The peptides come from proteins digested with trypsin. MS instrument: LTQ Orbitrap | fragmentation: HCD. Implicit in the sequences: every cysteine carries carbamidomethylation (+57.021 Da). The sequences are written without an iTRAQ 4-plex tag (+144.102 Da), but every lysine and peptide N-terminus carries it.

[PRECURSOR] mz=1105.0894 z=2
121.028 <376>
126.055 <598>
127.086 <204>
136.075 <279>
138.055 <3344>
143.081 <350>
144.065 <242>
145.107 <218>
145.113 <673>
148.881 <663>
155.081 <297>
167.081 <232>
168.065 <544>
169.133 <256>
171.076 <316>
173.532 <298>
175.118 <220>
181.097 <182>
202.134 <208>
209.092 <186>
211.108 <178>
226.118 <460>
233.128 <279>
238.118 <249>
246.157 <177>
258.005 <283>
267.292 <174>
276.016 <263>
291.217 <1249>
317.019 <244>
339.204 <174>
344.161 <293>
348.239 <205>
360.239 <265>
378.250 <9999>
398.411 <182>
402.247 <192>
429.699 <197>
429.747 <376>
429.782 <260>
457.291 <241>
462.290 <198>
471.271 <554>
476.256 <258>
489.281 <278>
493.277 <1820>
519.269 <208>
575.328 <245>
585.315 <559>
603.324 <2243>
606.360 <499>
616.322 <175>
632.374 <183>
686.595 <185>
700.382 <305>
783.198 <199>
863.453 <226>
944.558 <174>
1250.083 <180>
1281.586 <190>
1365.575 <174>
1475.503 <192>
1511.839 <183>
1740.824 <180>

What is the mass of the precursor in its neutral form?
2208.164 Da. Working: subtract the proton mass 1.00728 from the m/z, then multiply by 2.

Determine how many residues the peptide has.
18 residues in total.

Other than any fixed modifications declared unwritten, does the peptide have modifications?
Yes, specifically deamidation on N16.

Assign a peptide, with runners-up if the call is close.
LSGSNPYTTVTPQIIN[Deamidated]SK
Estimated probability: 90%
Next best: n/a

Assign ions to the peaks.
y2	378.250
b5	603.324
y3	493.277
y1	291.217
b5-H2O	585.315
b4-H2O	471.271
y4	606.360
int PQ	226.118
b6	700.382
immonium Y	136.075
b4	489.281
y2-H2O	360.239
y3-NH3	476.256
a5	575.328
b7	863.453
b3	402.247
y7	944.558
int PQI	339.204

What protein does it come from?
Alpha-actinin-4 (ACTN4, O43707), residues 605 to 622.

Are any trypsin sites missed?
Zero.

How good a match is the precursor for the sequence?
Calc. m/z 1105.1014, error -10.8 ppm.

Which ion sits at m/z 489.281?
What appears at m/z 489.281 is b4, namely the first 4 residues (LSGS), charge 1+.